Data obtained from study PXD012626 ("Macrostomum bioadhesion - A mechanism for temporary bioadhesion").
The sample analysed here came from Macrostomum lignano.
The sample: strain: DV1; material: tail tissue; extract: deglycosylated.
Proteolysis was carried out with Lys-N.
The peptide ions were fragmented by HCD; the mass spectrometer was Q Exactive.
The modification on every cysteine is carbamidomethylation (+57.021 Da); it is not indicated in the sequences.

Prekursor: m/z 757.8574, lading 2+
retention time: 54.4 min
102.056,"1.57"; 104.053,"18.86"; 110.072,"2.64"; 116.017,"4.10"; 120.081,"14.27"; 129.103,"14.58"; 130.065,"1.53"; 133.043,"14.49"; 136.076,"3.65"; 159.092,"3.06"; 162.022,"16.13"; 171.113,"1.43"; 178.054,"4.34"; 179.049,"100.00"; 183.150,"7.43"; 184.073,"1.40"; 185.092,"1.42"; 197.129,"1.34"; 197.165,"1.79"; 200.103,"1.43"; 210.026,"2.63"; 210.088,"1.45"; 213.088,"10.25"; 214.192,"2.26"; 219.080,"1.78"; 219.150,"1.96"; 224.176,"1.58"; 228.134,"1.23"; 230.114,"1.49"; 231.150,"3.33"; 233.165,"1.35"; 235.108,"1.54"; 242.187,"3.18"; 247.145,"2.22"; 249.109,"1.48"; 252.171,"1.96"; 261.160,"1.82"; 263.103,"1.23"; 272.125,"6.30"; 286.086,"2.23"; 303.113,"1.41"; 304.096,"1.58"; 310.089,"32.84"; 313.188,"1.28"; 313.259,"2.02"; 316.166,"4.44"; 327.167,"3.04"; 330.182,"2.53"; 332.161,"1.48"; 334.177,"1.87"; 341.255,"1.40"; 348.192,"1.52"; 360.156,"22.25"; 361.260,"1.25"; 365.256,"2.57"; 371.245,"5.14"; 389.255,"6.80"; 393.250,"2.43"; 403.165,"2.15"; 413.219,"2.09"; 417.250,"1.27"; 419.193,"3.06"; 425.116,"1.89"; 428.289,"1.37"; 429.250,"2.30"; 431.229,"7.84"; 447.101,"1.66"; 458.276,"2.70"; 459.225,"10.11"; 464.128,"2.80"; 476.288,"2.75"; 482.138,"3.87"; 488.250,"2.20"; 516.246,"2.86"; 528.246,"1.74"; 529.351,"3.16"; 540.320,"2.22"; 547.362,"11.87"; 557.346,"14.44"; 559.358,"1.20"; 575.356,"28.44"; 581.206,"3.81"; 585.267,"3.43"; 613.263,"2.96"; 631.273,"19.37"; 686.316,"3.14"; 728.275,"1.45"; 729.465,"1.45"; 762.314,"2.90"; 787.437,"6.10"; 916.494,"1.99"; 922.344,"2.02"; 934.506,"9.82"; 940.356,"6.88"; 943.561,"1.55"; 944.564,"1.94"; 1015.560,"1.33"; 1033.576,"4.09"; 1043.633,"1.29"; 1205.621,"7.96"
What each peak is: 179.05 (y1 +C), 310.09 (y2 +M), 425.12 (y3 +D), 482.14 (y4 +G), 581.21 (y5 +V), 728.28 (y6 +F), 940.36 (y8 +PD), 242.19 (b2 +KL), 389.26 (b3 +F), 476.29 (b4 +S), 575.36 (b5 +V), 787.44 (b7 +PD), 934.51 (b8 +F), 1033.58 (b9 +V), 1205.62 (b11 +GD), 464.13 (y4-H2O), 922.34 (y8-H2O), 224.18 (b2-H2O), 371.25 (b3-H2O), 458.28 (b4-H2O), 557.35 (b5-H2O), 916.49 (b8-H2O), 1015.56 (b9-H2O), 214.19 (a2), 361.26 (a3), 547.36 (a5), 185.09 (internal PD-CO), 197.13 (internal VP), 213.09 (internal PD), 219.15 (internal FV-CO), 233.17 (internal LF-CO), 235.11 (internal FS), 247.15 (internal FV), 261.16 (internal LF), 263.10 (internal DF), 272.13 (internal VGD), 304.10 (internal GDM), 316.17 (internal FSV-H2O), 330.18 (internal LFS-H2O), 334.18 (internal FSV), 348.19 (internal LFS), 360.16 (internal PDF), 403.17 (internal VGDM), 419.19 (internal DFVG), 431.23 (internal FSVP), 459.23 (internal VPDF), 516.25 (internal PDFVG), 631.27 (internal PDFVGD), 104.05 (Imm-M), 120.08 (Imm-F), 133.04 (Imm-C(cam))
Proposed peptide: KLFSVPDFVGDMC
Match probability: 0.99
Modifications: only the fixed ones; Molecular formula: C68H103N15O20S2; Theoretical neutral mass: 1513.6945 Da; Error: +3.8 ppm; Backbone bonds with an ion: 10 of 12; Stretches of unproven order: K1-L2, P6-D7